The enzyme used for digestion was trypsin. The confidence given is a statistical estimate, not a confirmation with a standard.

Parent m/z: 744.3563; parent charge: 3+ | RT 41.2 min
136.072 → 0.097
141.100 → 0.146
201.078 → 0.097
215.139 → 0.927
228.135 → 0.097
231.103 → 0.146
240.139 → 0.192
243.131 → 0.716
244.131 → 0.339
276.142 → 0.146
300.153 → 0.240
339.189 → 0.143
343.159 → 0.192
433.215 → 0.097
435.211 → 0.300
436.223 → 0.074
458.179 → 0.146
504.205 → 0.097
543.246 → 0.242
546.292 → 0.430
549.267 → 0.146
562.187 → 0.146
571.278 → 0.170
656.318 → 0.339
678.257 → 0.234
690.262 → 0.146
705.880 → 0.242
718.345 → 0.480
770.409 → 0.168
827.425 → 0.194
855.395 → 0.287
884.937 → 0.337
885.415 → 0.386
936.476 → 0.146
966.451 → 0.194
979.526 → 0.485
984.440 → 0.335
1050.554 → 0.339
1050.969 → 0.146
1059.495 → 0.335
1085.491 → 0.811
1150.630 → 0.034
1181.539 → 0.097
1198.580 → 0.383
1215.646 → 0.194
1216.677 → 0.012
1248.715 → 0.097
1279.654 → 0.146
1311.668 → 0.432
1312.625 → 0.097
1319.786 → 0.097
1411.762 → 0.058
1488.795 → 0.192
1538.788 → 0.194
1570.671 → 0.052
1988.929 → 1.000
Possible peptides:
- IEGYDDQVLITEHGDLGNSR - very strong
Modified residues: none
Elemental formula: C94H147N27O36
Calculated monoisotopic mass: 2230.0502 Da
Explained intensity: 60%
Observed mass: 2230.047 Da
Residues the ladder does not order: G14-D15, G17-R20
Assigned peaks:
- 215.139: a2
- 228.135: int. QV
- 243.131: b2
- 300.153: b3
- 343.159: int. DQV
- 433.215: y4
- 543.246: y10++
- 546.292: y5
- 705.880: y13++
- 718.345: y7
- 827.425: y15++
- 855.395: y8
- 884.937: y16++
- 966.451: y17++
- 984.440: y9
- 1050.969: y19-NH3++
- 1059.495: y19++
- 1085.491: y10
- 1181.539: y11-NH3
- 1198.580: y11
- 1311.668: y12
- 1538.788: y14
- 1988.929: y18